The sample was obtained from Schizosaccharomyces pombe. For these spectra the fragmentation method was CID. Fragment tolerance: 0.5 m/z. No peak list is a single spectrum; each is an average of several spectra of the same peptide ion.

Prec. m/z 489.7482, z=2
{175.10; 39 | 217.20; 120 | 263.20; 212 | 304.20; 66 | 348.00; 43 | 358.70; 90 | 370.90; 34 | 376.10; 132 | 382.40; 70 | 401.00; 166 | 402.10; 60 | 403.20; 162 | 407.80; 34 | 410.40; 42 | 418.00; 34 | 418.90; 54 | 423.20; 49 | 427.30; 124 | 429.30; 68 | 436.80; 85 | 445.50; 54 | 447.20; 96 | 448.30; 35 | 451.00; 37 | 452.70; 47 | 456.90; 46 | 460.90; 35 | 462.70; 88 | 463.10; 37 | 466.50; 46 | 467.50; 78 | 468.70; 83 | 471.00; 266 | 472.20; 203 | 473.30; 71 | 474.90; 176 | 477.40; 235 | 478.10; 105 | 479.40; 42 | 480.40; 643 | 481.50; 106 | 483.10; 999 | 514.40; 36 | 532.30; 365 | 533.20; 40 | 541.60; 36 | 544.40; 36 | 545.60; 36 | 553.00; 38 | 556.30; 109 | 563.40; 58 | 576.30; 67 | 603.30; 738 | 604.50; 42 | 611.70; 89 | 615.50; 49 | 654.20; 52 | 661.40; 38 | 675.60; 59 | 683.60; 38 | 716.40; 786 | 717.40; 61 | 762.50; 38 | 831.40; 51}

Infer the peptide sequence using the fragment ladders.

Given a precursor m/z of 489.7482 and a charge of 2+, the neutral mass equals 977.482 Da.

y series, read from the C-terminus, starting from water plus a proton (19.018):
y1 175.10: +156.08 = R
y2 304.20: +129.10 = E
y3 403.20: +99.00 = V
y4 532.30: +129.10 = E
y5 603.30: +71.00 = A
y6 716.40: +113.10 = L/I
y7 831.40: +115.00 = D
From the end of the y ladder to the whole peptide (MH+): 147.09 = F

From the N-terminus, the b series, with one proton (1.007) as its origin:
b2 263.20: +262.19 = a gap that may be D + F, or D + M(+15.99), or M + M, or V + Y (this step gives no order)
b3 376.10: +112.90 = L/I
b4 447.20: +71.10 = A
b5 576.30: +129.10 = E
The gap from the last b ion to the whole peptide (MH+, less water) is 384.18, which corresponds to a stretch that the mass alone does not identify

FDIAEVER is the matched peptide, and its calculated mass is 977.482 Da. The mass differences alone cannot distinguish L from I.

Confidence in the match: almost certain, 99%
Fragment annotation:
175.10 y1
304.20 y2
403.20 y3
532.30 y4
603.30 y5
716.40 y6
358.70 y6²⁺
831.40 y7
263.20 b2
376.10 b3
447.20 b4
576.30 b5
429.30 b4-H2O
480.40 precursor-H2O²⁺
448.30 b4 iso1
533.20 y4 iso1
717.40 y6 iso1